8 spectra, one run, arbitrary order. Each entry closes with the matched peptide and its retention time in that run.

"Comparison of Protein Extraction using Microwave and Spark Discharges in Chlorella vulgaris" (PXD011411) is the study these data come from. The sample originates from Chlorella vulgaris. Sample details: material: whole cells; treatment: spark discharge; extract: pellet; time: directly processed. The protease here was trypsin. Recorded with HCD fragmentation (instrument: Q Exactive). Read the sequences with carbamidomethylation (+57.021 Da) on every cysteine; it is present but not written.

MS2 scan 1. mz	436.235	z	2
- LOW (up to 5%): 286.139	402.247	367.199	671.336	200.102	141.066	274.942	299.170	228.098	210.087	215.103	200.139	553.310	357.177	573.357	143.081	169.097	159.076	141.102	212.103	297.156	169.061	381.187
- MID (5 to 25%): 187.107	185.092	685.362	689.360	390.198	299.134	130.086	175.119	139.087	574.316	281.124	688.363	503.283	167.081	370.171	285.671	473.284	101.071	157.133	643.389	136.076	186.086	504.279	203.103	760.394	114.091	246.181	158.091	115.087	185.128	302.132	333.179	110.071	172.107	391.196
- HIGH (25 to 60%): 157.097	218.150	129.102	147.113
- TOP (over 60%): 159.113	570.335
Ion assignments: [(175.12, "y1 +R"), (402.25, "y3 +QV"), (473.28, "y4 +A"), (570.34, "y5 +P"), (285.67, "y5^2"), (685.36, "y6 +D"), (187.11, "b2 +SV"), (302.13, "b3 +D"), (158.09, "y1-NH3"), (553.31, "y5-NH3"), (169.10, "b2-H2O"), (159.11, "a2"), (297.16, "int. PAQ"), (299.17, "int. AQV"), (101.07, "Imm-Q")]
What it could be:
1. SVDPAQVR: 99%
tR = 21.5 min

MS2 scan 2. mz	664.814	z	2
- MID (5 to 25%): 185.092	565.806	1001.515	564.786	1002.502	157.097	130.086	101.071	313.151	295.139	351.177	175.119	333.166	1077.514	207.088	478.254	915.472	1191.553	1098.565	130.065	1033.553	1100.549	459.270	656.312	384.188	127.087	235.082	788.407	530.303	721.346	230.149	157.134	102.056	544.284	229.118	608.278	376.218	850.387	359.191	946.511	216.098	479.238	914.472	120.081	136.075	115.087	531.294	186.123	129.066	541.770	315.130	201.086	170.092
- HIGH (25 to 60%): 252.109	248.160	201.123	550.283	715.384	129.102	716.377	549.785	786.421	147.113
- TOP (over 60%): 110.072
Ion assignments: [(147.11, "y1 +K"), (248.16, "y2 +T"), (478.25, "y4 +TE"), (721.35, "y6 +GW"), (850.39, "y7 +E"), (1077.51, "y9 +VQ"), (1191.55, "y10 +N"), (252.11, "b2 +HN"), (351.18, "b3 +V"), (479.24, "b4 +Q"), (608.28, "b5 +E"), (129.10, "y1-H2O"), (130.09, "y1-NH3"), (230.15, "y2-H2O"), (359.19, "y3-H2O"), (235.08, "b2-NH3"), (333.17, "b3-H2O"), (656.31, "precursor-NH3^2"), (315.13, "int. QEG"), (101.07, "Imm-Q"), (102.06, "Imm-E"), (110.07, "Imm-H")]
What it could be:
1. HNVQEGWTETK: 99%
Probable second peptide in the scan: DLPSQAGQAGVQR (2+), giving y1 175.12, b2 229.12, y4 459.27, y5 530.30, y7 715.38, y8 786.42, y10 1001.52, y11 1098.57
tR = 43.2 min

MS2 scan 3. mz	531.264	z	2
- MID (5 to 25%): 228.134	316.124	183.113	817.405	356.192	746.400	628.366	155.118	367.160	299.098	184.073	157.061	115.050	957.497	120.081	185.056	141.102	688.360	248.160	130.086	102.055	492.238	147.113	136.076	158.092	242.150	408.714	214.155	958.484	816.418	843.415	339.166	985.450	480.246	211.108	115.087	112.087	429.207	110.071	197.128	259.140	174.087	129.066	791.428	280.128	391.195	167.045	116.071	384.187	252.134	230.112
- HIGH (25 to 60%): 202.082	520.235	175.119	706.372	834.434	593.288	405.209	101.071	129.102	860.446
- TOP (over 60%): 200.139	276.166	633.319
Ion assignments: [(175.12, "y1 +R"), (405.21, "y3 +TE"), (520.24, "y4 +D"), (633.32, "y5 +L"), (746.40, "y6 +L"), (860.45, "y7 +N"), (202.08, "b2 +SN"), (316.12, "b3 +N"), (429.21, "b4 +L"), (158.09, "y1-NH3"), (843.42, "y7-NH3"), (184.07, "b2-H2O"), (185.06, "b2-NH3"), (299.10, "b3-NH3"), (174.09, "a2"), (102.06, "Imm-E"), (112.09, "Imm-R-NH3")]
What it could be:
1. SNNLLDTER: 98%
Probable second peptide in the scan: NLQLTTDTR (2+), giving b2 228.13, y2 276.17, b3 356.19, y3 391.20, y4 492.24, y5 593.29, y6 706.37, y7 834.43
tR = 40.3 min

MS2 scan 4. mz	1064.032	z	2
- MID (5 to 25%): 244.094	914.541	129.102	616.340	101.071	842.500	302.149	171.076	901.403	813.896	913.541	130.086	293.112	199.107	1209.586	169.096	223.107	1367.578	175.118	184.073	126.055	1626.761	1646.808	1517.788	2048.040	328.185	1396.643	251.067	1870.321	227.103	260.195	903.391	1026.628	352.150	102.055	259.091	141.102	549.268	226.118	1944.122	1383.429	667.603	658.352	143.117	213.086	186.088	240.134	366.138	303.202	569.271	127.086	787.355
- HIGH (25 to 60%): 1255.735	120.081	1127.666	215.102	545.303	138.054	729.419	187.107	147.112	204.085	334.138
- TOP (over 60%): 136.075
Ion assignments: [(147.11, "y1 +K"), (303.20, "y3 +GV"), (545.30, "y5 +NQ"), (616.34, "y6 +A"), (729.42, "y7 +L"), (842.50, "y8 +L"), (913.54, "y9 +A"), (1026.63, "y10 +L"), (1127.67, "y11 +T"), (1255.74, "y13 +GA"), (352.15, "b3 +TSY"), (129.10, "y1-H2O"), (130.09, "y1-NH3"), (171.08, "b2-H2O"), (334.14, "b3-H2O"), (186.09, "int. AN"), (259.09, "int. EE"), (293.11, "int. YE"), (101.07, "Imm-Q"), (102.06, "Imm-E"), (120.08, "Imm-F"), (136.08, "Imm-Y")]
What it could be:
1. TSYEEDFGATLALLANQGVK: 99%
tR = 148.0 min

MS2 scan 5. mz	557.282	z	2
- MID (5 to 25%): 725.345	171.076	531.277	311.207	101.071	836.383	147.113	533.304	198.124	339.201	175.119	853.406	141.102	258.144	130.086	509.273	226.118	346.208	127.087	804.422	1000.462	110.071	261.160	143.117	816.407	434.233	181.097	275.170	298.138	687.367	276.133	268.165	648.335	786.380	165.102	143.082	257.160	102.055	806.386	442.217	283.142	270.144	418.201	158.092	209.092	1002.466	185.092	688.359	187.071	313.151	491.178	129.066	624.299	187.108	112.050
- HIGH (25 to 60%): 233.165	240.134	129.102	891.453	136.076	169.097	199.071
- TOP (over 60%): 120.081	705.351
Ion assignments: [(147.11, "y1 +K"), (275.17, "y2 +Q"), (346.21, "y3 +A"), (509.27, "y4 +Y"), (624.30, "y5 +D"), (725.35, "y6 +T"), (853.41, "y7 +Q"), (261.16, "b2 +IF"), (129.10, "y1-H2O"), (130.09, "y1-NH3"), (257.16, "y2-H2O"), (258.14, "y2-NH3"), (836.38, "y7-NH3"), (418.20, "y7-H2O^2"), (233.17, "a2"), (101.07, "Imm-Q"), (120.08, "Imm-F"), (136.08, "Imm-Y")]
What it could be:
1. IFQTDYAQK: 99%
tR = 43.7 min

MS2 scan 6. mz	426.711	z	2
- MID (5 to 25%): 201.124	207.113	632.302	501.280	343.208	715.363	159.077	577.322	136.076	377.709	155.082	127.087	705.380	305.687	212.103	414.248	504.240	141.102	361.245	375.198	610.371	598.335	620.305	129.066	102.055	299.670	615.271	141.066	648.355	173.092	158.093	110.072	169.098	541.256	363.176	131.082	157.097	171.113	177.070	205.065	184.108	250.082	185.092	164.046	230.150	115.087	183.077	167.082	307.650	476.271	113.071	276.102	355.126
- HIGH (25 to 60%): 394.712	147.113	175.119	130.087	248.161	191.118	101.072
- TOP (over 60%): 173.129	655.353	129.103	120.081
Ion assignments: [(147.11, "y1 +K"), (248.16, "y2 +T"), (361.25, "y3 +I"), (476.27, "y4 +D"), (577.32, "y5 +T"), (648.36, "y6 +A"), (705.38, "y7 +G"), (205.07, "b2 +M(ox)G"), (276.10, "b3 +A"), (129.10, "y1-H2O"), (130.09, "y1-NH3"), (230.15, "y2-H2O"), (141.07, "b2-CH4SO"), (212.10, "b3-CH4SO"), (177.07, "a2"), (394.71, "precursor-CH4SO^2")]
What it could be:
1. M(ox)GATDITK: 99%
tR = 13.5 min

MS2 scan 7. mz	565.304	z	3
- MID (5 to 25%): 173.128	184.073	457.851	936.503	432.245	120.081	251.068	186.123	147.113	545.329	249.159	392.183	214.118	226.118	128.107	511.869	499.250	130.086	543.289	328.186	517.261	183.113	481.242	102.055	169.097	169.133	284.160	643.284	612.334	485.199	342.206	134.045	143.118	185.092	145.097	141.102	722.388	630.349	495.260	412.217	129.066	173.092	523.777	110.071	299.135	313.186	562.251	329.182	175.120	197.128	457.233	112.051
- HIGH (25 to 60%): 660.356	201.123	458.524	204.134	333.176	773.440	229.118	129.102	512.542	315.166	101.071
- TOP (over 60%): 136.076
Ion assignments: [(147.11, "y1 +K"), (204.13, "y2 +G"), (333.18, "y3 +E"), (432.25, "y4 +V"), (545.33, "y5 +L"), (660.36, "y6 +D"), (773.44, "y7 +I"), (936.50, "y8 +Y"), (201.12, "b2 +VT"), (517.26, "b6"), (630.35, "b7 +L"), (129.10, "y1-H2O"), (130.09, "y1-NH3"), (186.12, "y2-H2O"), (315.17, "y3-H2O"), (523.78, "y9-H2O^2"), (183.11, "b2-H2O"), (284.16, "b3-H2O"), (499.25, "b6-H2O"), (612.33, "b7-H2O"), (173.13, "a2"), (145.10, "int. TA-CO"), (173.09, "int. TA"), (229.12, "int. ID"), (328.19, "int. DLV"), (329.18, "int. ASGL"), (392.18, "int. YID"), (101.07, "Imm-Q"), (102.06, "Imm-E"), (136.08, "Imm-Y")]
What it could be:
1. VTTASGLQYIDLVEGK: 99%
tR = 108.6 min

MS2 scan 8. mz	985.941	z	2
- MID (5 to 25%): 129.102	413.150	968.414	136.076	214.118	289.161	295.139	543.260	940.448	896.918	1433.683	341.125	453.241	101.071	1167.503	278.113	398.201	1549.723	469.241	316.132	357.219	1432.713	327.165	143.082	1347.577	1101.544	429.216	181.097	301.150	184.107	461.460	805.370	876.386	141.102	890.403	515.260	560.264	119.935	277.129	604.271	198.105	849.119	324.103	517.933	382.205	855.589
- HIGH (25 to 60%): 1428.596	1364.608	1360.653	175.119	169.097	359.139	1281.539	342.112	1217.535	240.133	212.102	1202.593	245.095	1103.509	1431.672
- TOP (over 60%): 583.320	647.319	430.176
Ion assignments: [(175.12, "y1 +R"), (647.32, "y5"), (876.39, "y7 +ND"), (1167.50, "y9 +YQ"), (1281.54, "y10 +N"), (1428.60, "y11 +F"), (212.10, "b2 +NP"), (359.14, "b3 +M(ox)"), (430.18, "b4 +A"), (543.26, "b5 +I"), (583.32, "y5-CH4SO"), (940.45, "y8-CH4SO"), (1103.51, "y9-CH4SO"), (295.14, "b3-CH4SO"), (341.13, "b3-H2O"), (342.11, "b3-NH3"), (413.15, "b4-NH3"), (184.11, "a2"), (515.26, "a5"), (316.13, "int. PM(ox)A"), (429.22, "int. PM(ox)AI"), (101.07, "Imm-Q"), (136.08, "Imm-Y")]
What it could be:
1. NPM(ox)AIFNYQNDPEVM(ox)R: 99%
tR = 77.2 min